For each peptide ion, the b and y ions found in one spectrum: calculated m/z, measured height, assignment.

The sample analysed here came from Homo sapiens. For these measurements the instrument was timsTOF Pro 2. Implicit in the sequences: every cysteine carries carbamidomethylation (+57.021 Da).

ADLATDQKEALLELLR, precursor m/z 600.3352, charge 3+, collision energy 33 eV
300.155 [53] "b3"
401.287 [34] "y3"
472.240 [36] "b5"
530.330 [30] "y4"
606.869 [100] "y10^2"
643.414 [75] "y5"
714.906 [18] "y12^2"
715.326 [33] "b7"
750.425 [50] "y13^2"
756.498 [50] "y6"
806.967 [54] "y14^2"
827.535 [38] "y7"
843.421 [18] "b8"
956.578 [36] "y8"
1043.500 [19] "b10"

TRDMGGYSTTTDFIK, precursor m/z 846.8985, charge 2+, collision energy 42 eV
373.183 [25] "b3"
504.223 [39] "b4"
522.292 [64] "y4"
618.266 [52] "b6"
623.340 [77] "y5"
724.388 [46] "y6"
868.362 [43] "b8"
969.409 [28] "b9"
1070.457 [44] "b10"
1132.552 [97] "y10"
1189.573 [53] "y11"
1286.532 [100] "b12"
1433.600 [84] "b13"
1435.641 [40] "y13"
1546.684 [63] "b14"
1591.742 [10] "y14"

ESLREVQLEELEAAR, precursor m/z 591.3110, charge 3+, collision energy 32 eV
280.164 [81] "y5^2"
317.193 [59] "y3"
421.722 [41] "b7^2"
446.236 [80] "y4"
542.785 [86] "b9^2"
559.320 [100] "y5"
615.310 [92] "b5"
688.362 [87] "y6"
714.378 [59] "b6"
721.884 [62] "y12^2"
728.370 [29] "b12^2"
778.426 [49] "y13^2"
799.407 [56] "b14^2"
817.405 [78] "y7"
821.942 [49] "y14^2"
842.437 [56] "b7"
930.489 [29] "y8"
955.521 [42] "b8"
1058.548 [31] "y9"
1084.563 [16] "b9"
1213.606 [32] "b10"

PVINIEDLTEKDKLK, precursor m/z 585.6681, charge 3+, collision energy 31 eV
197.128 [10] "b2"
260.197 [17] "y2"
310.213 [17] "b3"
316.211 [22] "y5^2"
388.292 [22] "y3"
424.255 [16] "b4"
431.256 [18] "y7^2"
487.798 [28] "y8^2"
503.319 [18] "y4"
537.340 [12] "b5"
545.311 [19] "y9^2"
609.832 [26] "y10^2"
631.414 [15] "y5"
666.374 [36] "y11^2"
666.382 [10] "b6"
684.356 [15] "b12^2"
723.396 [87] "y12^2"
748.404 [12] "b13^2"
760.456 [20] "y6"
779.938 [100] "y13^2"
781.409 [15] "b7"
804.946 [23] "b14^2"
829.472 [24] "y14^2"
861.504 [50] "y7"
894.493 [11] "b8"
974.588 [13] "y8"
995.541 [11] "b9"
1089.615 [23] "y9"
1124.583 [2] "b10"
1218.658 [12] "y10"
1331.742 [8] "y11"

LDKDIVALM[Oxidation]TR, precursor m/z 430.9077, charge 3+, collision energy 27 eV
276.167 [51] "y2"
357.213 [35] "b3"
423.202 [45] "y3"
472.240 [45] "b4"
536.286 [100] "y4"
585.324 [23] "b5"
607.323 [36] "y5"
684.393 [43] "b6"
706.392 [32] "y6"
755.430 [28] "b7"
819.476 [28] "y7"
934.503 [43] "y8"

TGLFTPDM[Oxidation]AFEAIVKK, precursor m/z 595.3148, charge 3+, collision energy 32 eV
272.160 [31] "b3"
526.794 [57] "y9^2"
558.397 [22] "y5"
584.308 [32] "y10^2"
632.834 [49] "y11^2"
683.358 [50] "y12^2"
687.440 [12] "y6"
756.892 [100] "y13^2"
834.508 [30] "y7"
841.945 [22] "y15^2"
905.545 [23] "y8"
1097.497 [44] "b10"
1167.608 [35] "y10"
1264.661 [22] "y11"

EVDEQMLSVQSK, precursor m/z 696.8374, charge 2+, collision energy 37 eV
229.118 [9] "b2"
234.145 [8] "y2"
344.145 [12] "b3"
362.203 [19] "y3"
461.272 [30] "y4"
473.188 [13] "b4"
548.304 [100] "y5"
601.246 [25] "b5"
661.388 [81] "y6"
732.287 [26] "b6"
792.428 [79] "y7"
845.371 [14] "b7"
920.487 [47] "y8"
932.403 [4] "b8"
1031.471 [7] "b9"
1049.530 [19] "y9"
1159.530 [6] "b10"
1164.557 [52] "y10"
1246.562 [5] "b11"
1263.625 [5] "y11"

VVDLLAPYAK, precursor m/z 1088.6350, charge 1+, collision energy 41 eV
381.213 [100] "y3"
478.266 [80] "y4"
549.303 [93] "y5"
611.376 [58] "b6"
775.471 [84] "y7"
942.529 [54] "b9"